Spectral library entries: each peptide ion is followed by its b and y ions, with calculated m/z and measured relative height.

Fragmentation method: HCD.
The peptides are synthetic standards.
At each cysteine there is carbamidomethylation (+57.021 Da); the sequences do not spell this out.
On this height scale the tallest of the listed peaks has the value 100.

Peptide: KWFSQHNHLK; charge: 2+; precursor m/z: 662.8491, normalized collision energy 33
147.113; 17 [y1+]
260.197; 26 [y2+]
315.182; 24 [b2+]
397.256; 20 [y3+]
432.228; 3 [y7++]
462.250; 12 [b3+]
505.762; 19 [y8++]
533.254; 45 [b8++]
589.796; 39 [b9++]
598.802; 56 [y9++]
648.358; 24 [y5+]
677.341; 5 [b5+]
776.416; 6 [y6+]
814.399; 11 [b6+]
863.448; 52 [y7+]
928.442; 13 [b7+]
1010.517; 100 [y8+]
1065.501; 13 [b8+]
1178.585; 8 [b9+]
1196.596; 46 [y9+]

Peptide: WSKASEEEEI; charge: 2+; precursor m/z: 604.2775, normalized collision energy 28
132.102; 100 [y1+]
261.145; 24 [y2+]
274.119; 14 [b2+]
345.166; 2 [b6++]
390.187; 7 [y3+]
402.214; 10 [b3+]
409.688; 9 [b7++]
473.251; 14 [b4+]
474.209; 29 [b8++]
519.230; 4 [y4+]
538.730; 20 [b9++]
560.283; 12 [b5+]
689.325; 19 [b6+]
735.304; 2 [y6+]
818.368; 37 [b7+]
934.436; 18 [y8+]
947.411; 81 [b8+]
1021.468; 19 [y9+]
1076.453; 54 [b9+]

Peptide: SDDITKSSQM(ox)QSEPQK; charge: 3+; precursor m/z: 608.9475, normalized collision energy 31
147.113; 21 [y1+]
203.066; 59 [b2+]
318.093; 73 [b3+]
372.224; 56 [y3+]
501.267; 7 [y4+]
588.299; 25 [y5+]
647.309; 19 [y11++]
697.833; 100 [y12++]
716.357; 17 [y6+]
747.352; 8 [b7+]
754.375; 35 [y13++]
811.888; 87 [y14++]
863.393; 9 [y7+]
869.402; 14 [y15++]
1165.515; 15 [y10+]

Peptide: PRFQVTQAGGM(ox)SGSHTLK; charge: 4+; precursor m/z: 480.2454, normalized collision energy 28
147.113; 26 [y1+]
254.161; 7 [b2+]
260.197; 12 [y2+]
265.148; 50 [b4++]
314.682; 26 [b5++]
354.506; 6 [y11+++]
361.245; 13 [y3+]
365.198; 38 [y7++]
365.206; 38 [b6++]
397.193; 3 [y12+++]
401.230; 7 [b3+]
429.235; 15 [b7++]
430.875; 8 [y13+++]
438.716; 12 [y8++]
464.754; 7 [b8++]
467.227; 20 [y9++]
495.737; 79 [y10++]
498.303; 7 [y4+]
529.288; 100 [b4+]
531.256; 82 [y11++]
585.336; 16 [y5+]
595.285; 18 [y12++]
595.293; 18 [b11++]
628.357; 84 [b5+]
642.357; 22 [y6+]
645.809; 16 [y13++]
729.389; 65 [y7+]
729.404; 65 [b6+]
857.463; 10 [b7+]
933.446; 2 [y9+]
990.467; 14 [y10+]
1061.504; 9 [y11+]

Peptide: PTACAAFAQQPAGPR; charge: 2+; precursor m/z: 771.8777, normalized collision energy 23
175.119; 47 [y1+]
199.108; 29 [b2+]
270.145; 26 [b3+]
272.172; 31 [y2+]
329.193; 16 [y3+]
400.230; 16 [y4+]
430.175; 27 [b4+]
497.283; 96 [y5+]
501.213; 26 [b5+]
572.250; 59 [b6+]
625.342; 54 [y6+]
672.828; 23 [y13++]
723.351; 29 [y14++]
753.400; 100 [y7+]
824.437; 92 [y8+]
971.506; 99 [y9+]
1042.543; 67 [y10+]
1113.580; 45 [y11+]
1273.611; 38 [y12+]
1344.648; 31 [y13+]

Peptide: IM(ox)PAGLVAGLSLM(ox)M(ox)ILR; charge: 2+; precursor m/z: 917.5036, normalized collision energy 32
175.119; 16 [y1+]
261.127; 90 [b2+]
288.203; 9 [y2+]
358.180; 4 [b3+]
401.287; 5 [y3+]
429.217; 17 [b4+]
486.238; 25 [b5+]
548.323; 6 [y4+]
568.812; 2 [y10++]
599.322; 21 [b6+]
618.346; 1 [y11++]
695.358; 9 [y5+]
698.391; 13 [b7+]
769.428; 6 [b8+]
787.444; 43 [y15++]
808.442; 11 [y6+]
826.449; 4 [b9+]
860.962; 1 [y16++]
895.474; 40 [y7+]
939.533; 3 [b10+]
1026.565; 1 [b11+]
1065.579; 73 [y9+]
1136.617; 100 [y10+]
1235.685; 54 [y11+]
1348.769; 10 [y12+]
1405.791; 25 [y13+]
1476.828; 5 [y14+]
1573.880; 45 [y15+]